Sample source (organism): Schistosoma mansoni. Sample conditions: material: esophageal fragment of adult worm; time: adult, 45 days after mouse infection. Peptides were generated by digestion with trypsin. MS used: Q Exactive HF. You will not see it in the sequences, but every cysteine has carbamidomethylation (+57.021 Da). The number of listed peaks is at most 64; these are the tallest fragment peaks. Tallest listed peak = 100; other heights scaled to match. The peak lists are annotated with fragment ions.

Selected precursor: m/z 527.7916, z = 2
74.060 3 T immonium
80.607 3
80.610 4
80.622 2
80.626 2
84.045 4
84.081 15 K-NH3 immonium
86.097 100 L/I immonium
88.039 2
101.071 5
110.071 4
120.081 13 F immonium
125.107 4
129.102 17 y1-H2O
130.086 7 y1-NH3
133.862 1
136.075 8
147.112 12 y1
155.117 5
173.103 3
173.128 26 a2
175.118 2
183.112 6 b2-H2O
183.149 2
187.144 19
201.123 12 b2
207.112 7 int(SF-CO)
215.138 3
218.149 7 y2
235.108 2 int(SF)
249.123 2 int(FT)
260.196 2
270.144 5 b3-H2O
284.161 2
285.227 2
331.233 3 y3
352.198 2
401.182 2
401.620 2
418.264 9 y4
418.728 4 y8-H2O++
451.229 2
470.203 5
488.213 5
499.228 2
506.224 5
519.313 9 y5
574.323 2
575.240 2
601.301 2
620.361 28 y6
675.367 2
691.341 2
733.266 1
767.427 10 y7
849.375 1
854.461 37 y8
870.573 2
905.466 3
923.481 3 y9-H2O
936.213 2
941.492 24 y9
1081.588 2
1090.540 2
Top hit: LSSFTTSIAK
Probability correct: 99%
Close rivals: none
Elemental formula: C47H79N11O16
Monoisotopic mass: 1053.5706 Da
Precursor mass error: -1.9 ppm
Matched intensity: 74%
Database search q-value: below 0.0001
Measured neutral mass: 1053.569 Da